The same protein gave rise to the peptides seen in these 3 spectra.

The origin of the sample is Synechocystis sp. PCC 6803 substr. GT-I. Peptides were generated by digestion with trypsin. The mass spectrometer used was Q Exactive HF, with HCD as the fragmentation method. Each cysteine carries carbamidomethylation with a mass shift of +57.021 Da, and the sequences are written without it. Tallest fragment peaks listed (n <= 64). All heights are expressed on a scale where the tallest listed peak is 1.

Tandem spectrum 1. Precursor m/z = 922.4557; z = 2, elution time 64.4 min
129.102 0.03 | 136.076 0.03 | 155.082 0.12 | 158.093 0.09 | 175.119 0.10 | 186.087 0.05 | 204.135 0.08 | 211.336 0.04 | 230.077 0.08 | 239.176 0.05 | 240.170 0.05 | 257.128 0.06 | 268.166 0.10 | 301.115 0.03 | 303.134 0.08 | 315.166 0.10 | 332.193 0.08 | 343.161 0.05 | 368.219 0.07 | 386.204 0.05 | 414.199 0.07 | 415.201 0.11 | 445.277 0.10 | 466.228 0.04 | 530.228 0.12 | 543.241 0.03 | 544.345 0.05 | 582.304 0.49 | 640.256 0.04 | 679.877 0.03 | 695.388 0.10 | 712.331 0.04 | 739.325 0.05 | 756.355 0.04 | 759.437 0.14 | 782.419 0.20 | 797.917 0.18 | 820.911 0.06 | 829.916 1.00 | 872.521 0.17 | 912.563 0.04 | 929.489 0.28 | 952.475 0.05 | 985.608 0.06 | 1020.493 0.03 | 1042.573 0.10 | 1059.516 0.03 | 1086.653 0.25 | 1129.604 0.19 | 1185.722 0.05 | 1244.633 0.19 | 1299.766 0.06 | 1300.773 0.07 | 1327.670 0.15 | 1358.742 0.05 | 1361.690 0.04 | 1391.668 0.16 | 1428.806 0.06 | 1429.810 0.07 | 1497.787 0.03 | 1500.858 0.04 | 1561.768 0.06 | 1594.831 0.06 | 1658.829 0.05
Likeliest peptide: NAPGIM(+15.99)DSLFSLPFYR [0.99]
Assignments: 136.076 imm(Y), 155.082 internal PG, 158.093 a2, 175.119 y1, 186.087 b2, 268.166 internal PGI, 415.201 internal PGIM(+15.99), 530.228 internal PGIM(+15.99)D, 582.304 y4, 695.388 y5, 782.419 y6, 797.917 y14-CH4SO²⁺, 820.911 y14-H2O²⁺, 829.916 y14²⁺, 929.489 y7, 1042.573 y8, 1129.604 y9, 1244.633 y10, 1327.670 y11-CH4SO, 1391.668 y11, 1561.768 y13, 1594.831 y14-CH4SO, 1658.829 y14
Apparently also in the isolation window: GGDLAENVTILSQVLQGK [z=2] - 204.135 y2, 230.077 b3, 332.193 y3, 343.161 b4, 414.199 b5, 445.277 y4, 543.241 b6, 544.345 y5, 756.355 b8, 759.437 y7, 872.521 y8, 985.608 y9, 1086.653 y10, 1185.722 y11, 1299.766 y12, 1428.806 y13

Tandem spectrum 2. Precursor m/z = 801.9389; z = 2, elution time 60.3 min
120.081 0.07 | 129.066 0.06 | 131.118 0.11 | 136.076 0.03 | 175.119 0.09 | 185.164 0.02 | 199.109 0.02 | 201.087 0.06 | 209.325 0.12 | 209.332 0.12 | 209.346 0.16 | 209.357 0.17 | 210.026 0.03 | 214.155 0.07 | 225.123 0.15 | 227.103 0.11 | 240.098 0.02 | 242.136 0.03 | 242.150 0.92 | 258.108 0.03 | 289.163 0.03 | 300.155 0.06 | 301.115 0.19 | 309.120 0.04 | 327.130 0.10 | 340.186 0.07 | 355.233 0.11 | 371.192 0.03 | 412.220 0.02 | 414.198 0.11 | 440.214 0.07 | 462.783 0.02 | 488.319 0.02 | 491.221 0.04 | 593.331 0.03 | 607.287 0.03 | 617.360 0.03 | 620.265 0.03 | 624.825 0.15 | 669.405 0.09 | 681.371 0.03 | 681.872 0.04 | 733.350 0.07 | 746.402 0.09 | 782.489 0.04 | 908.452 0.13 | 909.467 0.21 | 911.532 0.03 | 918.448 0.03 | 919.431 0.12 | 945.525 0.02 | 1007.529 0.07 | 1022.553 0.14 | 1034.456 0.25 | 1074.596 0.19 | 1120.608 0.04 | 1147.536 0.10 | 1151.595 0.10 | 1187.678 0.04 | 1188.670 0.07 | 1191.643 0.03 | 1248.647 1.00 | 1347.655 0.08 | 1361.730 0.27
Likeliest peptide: IQLPEIYEELSLR [0.99]
Assignments: 136.076 imm(Y), 175.119 y1, 199.109 internal PE-CO, 214.155 a2, 225.123 b2-NH3, 227.103 internal PE, 242.150 b2, 340.186 internal LPE, 355.233 b3, 488.319 y4, 617.360 y5, 624.825 y10²⁺, 681.371 y11²⁺, 681.872 y11²⁺+i, 746.402 y6, 909.467 y7, 1022.553 y8, 1151.595 y9, 1248.647 y10, 1361.730 y11
Apparently also in the isolation window: DGQLIYELPLVNAR [z=2] - 301.115 b3, 414.198 b4, 669.405 y6, 782.489 y7, 911.532 y8, 1074.596 y9, 1187.678 y10

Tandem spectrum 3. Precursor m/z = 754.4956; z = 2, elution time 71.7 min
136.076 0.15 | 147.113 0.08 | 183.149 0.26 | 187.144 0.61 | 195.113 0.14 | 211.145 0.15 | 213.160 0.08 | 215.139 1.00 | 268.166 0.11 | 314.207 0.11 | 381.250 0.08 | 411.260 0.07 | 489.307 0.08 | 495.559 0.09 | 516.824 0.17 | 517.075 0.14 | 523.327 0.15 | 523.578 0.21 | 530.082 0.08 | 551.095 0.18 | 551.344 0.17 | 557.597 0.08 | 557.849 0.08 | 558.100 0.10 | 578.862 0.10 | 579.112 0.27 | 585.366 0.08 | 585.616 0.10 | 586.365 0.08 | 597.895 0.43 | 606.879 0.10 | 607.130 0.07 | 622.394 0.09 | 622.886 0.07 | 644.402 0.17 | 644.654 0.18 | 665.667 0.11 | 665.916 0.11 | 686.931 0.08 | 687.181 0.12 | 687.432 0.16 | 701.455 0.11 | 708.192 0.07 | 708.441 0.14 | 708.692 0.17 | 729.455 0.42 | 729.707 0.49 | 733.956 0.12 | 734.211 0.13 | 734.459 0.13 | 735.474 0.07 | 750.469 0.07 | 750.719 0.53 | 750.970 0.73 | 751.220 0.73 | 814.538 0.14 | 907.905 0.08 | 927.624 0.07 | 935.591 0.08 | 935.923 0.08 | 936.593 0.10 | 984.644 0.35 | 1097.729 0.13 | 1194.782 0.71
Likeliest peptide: TIVPLGLLQISLLK [0.99]
Assignments: 147.113 y1, 187.144 a2, 215.139 b2, 268.166 internal PLG, 314.207 b3, 381.250 internal PLGL, 411.260 b4, 597.895 y11²⁺, 622.394 internal PLGLLQ, 701.455 y6, 814.538 y7, 927.624 y8, 935.591 b9, 984.644 y9, 1097.729 y10, 1194.782 y11

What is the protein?
Phosphoenolpyruvate carboxylase (ppc, P74299).

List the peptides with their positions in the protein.
IQLPEIYEELSLR (385-397), NAPGIMDSLFSLPFYR (618-633), TIVPLGLLQISLLK (978-991).

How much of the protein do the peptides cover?
Residue count: 43 covered of 1034 total (4%).